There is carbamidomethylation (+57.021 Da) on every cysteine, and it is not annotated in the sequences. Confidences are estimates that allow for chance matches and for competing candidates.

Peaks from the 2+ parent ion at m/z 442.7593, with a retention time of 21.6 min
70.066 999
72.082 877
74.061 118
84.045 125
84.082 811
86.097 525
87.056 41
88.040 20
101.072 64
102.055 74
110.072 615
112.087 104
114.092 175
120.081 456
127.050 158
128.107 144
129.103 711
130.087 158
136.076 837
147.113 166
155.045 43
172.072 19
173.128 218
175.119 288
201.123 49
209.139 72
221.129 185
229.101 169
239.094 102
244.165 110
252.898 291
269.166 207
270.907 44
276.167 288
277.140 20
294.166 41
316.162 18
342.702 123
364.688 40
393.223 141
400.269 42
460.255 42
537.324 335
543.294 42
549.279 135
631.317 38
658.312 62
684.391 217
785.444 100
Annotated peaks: 70.066 -> imm(P), 72.082 -> imm(V), 74.061 -> imm(T), 84.082 -> imm(K-NH3), 110.072 -> imm(H), 112.087 -> imm(R-NH3), 120.081 -> imm(F), 129.103 -> y1-H2O, 130.087 -> y1-NH3, 147.113 -> y1, 173.128 -> a2, 201.123 -> b2, 244.165 -> y2, 269.166 -> y4^2, 294.166 -> internal HR, 342.702 -> y5^2, 393.223 -> y6^2, 400.269 -> y3, 537.324 -> y4, 684.391 -> y5, 785.444 -> y6
Best match: VTFHRPK, probability 99%
Mods: none; Intensity explained: 62%; Bonds covered: 6 of 6; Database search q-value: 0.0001; Precursor neutral mass: 883.504 Da

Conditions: Sample origin: Arabidopsis thaliana. Sample details: strain: Col-0; material: roots; treatment: naphthyl acetic acid; dose: 5 µM; time: 3 days after treatment (17 days growth); medium: 0.3x Murashige and Skoog, 1% sucrose, liquid; extract: anti-GFP co-immunoprecipitation of crosslinked microsomes. Digestion was done with trypsin. Source instrument: Q Exactive.